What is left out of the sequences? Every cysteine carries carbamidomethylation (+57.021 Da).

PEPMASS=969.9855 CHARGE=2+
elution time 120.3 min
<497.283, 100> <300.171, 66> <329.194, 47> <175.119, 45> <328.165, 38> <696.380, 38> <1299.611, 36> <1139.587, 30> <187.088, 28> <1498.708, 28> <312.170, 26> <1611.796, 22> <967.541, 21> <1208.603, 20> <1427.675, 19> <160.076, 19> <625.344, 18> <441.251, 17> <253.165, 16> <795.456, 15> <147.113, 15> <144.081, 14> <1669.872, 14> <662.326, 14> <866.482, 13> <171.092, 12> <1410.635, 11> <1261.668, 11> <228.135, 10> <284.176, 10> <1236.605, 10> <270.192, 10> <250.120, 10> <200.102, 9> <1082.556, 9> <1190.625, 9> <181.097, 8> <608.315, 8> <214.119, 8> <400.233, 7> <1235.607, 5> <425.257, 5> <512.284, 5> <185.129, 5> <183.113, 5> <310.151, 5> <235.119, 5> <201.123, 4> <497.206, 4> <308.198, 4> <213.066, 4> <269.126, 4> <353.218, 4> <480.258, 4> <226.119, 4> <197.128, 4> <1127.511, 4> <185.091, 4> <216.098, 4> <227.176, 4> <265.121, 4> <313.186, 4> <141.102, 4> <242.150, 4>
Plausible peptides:
1. [+27.9949]-WILAQCGDTAVAQPAPGR [good]
Formula: C84H131N25O26S
Calculated mass: 1937.9418 Da
Source protein: Transgelin (LOC100229272, A0A674H2J6)
Species: Taeniopygia guttata
Stretches of unproven order: W1-I2, P16-G17
Peak annotations:
<497.283, 100> [y5] <300.171, 66> [a2] <329.194, 47> [y3] <175.119, 45> [y1] <328.165, 38> [b2] <696.380, 38> [y7] <1299.611, 36> [y13] <1139.587, 30> [y12] <187.088, 28> [a1] <1498.708, 28> [y15] <312.170, 26> [y3-NH3] <1611.796, 22> [y16] <967.541, 21> [y10] <1208.603, 20> [none] <1427.675, 19> [y14] <160.076, 19> [none] <625.344, 18> [y6] <441.251, 17> [b3] <253.165, 16> [none] <795.456, 15> [y8] <147.113, 15> [none] <144.081, 14> [none] <1669.872, 14> [none] <662.326, 14> [none] <866.482, 13> [y9] <171.092, 12> [none] <1410.635, 11> [y14-NH3] <1261.668, 11> [none] <228.135, 10> [none] <284.176, 10> [none] <1236.605, 10> [none] <270.192, 10> [none] <250.120, 10> [none] <200.102, 9> [int(AQ)] <1082.556, 9> [y11] <1190.625, 9> [none] <181.097, 8> [none] <608.315, 8> [y6-NH3] <214.119, 8> [none] <400.233, 7> [y4] <1235.607, 5> [none] <425.257, 5> [none] <512.284, 5> [b4] <185.129, 5> [int(LA)] <183.113, 5> [none] <310.151, 5> [b2-H2O] <235.119, 5> [none] <201.123, 4> [none] <497.206, 4> [none] <308.198, 4> [none] <213.066, 4> [none] <269.126, 4> [none] <353.218, 4> [none] <480.258, 4> [y5-NH3] <226.119, 4> [int(QP)] <197.128, 4> [none] <1127.511, 4> [none] <185.091, 4> [none] <216.098, 4> [none] <227.176, 4> [int(IL)] <265.121, 4> [none] <313.186, 4> [int(LAQ)] <141.102, 4> [none] <242.150, 4> [int(AVA)]

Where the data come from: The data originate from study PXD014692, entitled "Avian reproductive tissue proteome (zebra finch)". The sample was obtained from Taeniopygia guttata. Gonads dounced in RIPA buffer, 150 µg protein run on NuPAGE gel, 4 molecular-weight fractions per sample, in-gel trypsin digestion, StageTip desalting; EASY-nLC 1200 C18 215-min gradient, Q Exactive HF Top20 DDA, MaxQuant LFQ. Conditions of this sample: run type: fraction series; extract: RIPA buffer protein extract, SDS-PAGE in-gel tryptic digest. Proteolysis was carried out with trypsin. Fragmentation was done with HCD.